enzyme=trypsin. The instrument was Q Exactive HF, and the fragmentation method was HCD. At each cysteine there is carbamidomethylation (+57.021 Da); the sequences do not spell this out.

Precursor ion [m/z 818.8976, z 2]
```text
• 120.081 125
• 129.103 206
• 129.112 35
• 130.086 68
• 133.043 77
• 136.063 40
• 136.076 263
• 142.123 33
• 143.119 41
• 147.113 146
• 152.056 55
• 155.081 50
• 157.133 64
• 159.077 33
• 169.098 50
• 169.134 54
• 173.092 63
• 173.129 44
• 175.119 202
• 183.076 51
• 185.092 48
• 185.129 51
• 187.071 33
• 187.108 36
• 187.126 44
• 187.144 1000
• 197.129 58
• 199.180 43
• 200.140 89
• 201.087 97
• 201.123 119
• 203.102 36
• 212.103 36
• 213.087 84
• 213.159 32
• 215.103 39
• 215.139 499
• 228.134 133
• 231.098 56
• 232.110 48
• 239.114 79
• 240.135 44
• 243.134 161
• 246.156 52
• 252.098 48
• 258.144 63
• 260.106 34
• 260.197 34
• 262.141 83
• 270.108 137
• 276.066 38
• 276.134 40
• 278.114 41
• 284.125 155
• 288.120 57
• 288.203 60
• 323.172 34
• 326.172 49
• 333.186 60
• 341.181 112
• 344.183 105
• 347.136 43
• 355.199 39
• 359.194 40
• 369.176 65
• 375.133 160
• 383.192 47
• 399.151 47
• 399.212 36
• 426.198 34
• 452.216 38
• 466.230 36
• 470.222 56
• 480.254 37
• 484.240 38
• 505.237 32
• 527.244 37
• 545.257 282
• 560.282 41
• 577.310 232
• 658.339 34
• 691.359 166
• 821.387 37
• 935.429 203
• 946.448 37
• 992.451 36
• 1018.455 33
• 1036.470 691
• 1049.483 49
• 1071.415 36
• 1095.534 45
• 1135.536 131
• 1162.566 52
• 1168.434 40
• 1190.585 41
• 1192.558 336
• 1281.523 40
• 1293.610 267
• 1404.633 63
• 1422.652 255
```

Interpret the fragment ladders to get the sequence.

The precursor at m/z 818.8976 with charge 2+ has a neutral mass of 1635.781 Da.

y ladder as read from the C-terminus, with water plus a proton (19.018) as the base:
y1 175.119: +156.101 = R
y2 246.156: +71.037 = A
y3 333.186: +87.030 = S
y4 480.254: +147.068 = F
y5 577.310: +97.056 = P
y6 691.359: +114.049 = N
y8 935.429: +244.070 = a gap (could be D + E, or M(+15.99) + P, in either order)
y9 1036.470: +101.041 = T
y10 1135.536: +99.066 = V
y11 1192.558: +57.022 = G
y12 1293.610: +101.052 = T
y13 1422.652: +129.042 = E
Last y ion to MH+: 214.14 = a gap (could be L/I + T, in either order)

Reading the b ions from the N-terminus, with a proton (1.007) as the start:
b2 215.139: +214.132 = a gap (could be L/I + T, in either order)
b3 344.183: +129.044 = E
b 946.448: +602.265 = an unassigned stretch

From these steps alone: [214.132 Da]ETGVT[244.070 Da]NPFSAR.

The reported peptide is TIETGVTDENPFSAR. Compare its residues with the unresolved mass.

214.132 Da is TI, whose residues add up to 214.132.
244.070 Da is DE, whose residues add up to 244.070.
The whole peptide comes to 1635.774 Da, against 1635.781 measured.

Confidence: very high, 99%
Peak assignments:
m/z 175.119: y(1)
m/z 246.156: y(2)
m/z 333.186: y(3)
m/z 480.254: y(4)
m/z 577.310: y(5)
m/z 691.359: y(6)
m/z 935.429: y(8)
m/z 1036.470: y(9)
m/z 1135.536: y(10)
m/z 1192.558: y(11)
m/z 1293.610: y(12)
m/z 1422.652: y(13)
m/z 215.139: b(2)
m/z 344.183: b(3)
m/z 946.448: b(9)
m/z 560.282: y(5)-NH3
m/z 1018.455: y(9)-H2O
m/z 1404.633: y(13)-H2O
m/z 197.129: b(2)-H2O
m/z 326.172: b(3)-H2O
m/z 484.240: b(5)-H2O
m/z 187.144: a(2)
m/z 159.077: int(TG)
m/z 173.129: int(VT-CO)
m/z 201.123: int(VT)
m/z 203.102: int(ET-CO)
m/z 212.103: int(NP)
m/z 213.087: int(ET-H2O)
m/z 231.098: int(ET)
m/z 240.135: int(TGV-H2O)
m/z 243.134: int(IE)
m/z 258.144: int(TGV)
m/z 270.108: int(ETG-H2O)
m/z 288.120: int(ETG)
m/z 359.194: int(TGVT)
m/z 120.081: Imm-F
m/z 129.112: Imm-R